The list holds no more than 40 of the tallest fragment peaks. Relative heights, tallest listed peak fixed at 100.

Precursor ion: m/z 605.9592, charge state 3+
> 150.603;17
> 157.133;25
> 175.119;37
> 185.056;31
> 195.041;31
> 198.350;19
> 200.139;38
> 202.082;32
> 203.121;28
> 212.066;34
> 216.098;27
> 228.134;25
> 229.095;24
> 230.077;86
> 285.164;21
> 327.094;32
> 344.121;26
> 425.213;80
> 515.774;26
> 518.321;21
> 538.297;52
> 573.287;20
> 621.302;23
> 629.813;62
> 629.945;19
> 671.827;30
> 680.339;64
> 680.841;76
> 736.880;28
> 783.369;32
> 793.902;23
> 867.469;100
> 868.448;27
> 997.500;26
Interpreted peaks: 175.12 -> y1 | 200.14 -> int NL-CO | 202.08 -> a2 | 212.07 -> b2-H2O | 216.10 -> int TN | 228.13 -> int NL | 229.10 -> int NN | 230.08 -> b2 | 327.09 -> b3-NH3 | 344.12 -> b3 | 425.21 -> y3 | 515.77 -> y8^2 | 538.30 -> y4 | 621.30 -> y10-NH3^2 | 629.81 -> y10^2 | 671.83 -> y11-NH3^2 | 680.34 -> y11^2 | 680.84 -> y11^2 iso1 | 736.88 -> y12^2 | 793.90 -> y13^2 | 867.47 -> y7
Peptide call: DNNLTNNYSNKIYSR
Probability: 99%
PTMs: none | Theoretical neutral mass: 1814.8547 Da | Precursor mass error: +0.6 ppm | Bonds covered: 9 of 14 | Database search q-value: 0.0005

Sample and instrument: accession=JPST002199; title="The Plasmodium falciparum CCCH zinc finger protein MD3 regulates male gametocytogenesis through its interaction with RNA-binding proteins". Sample details: organism: Plasmodium falciparum. Protein digestion was performed with trypsin. Fragmentation by HCD.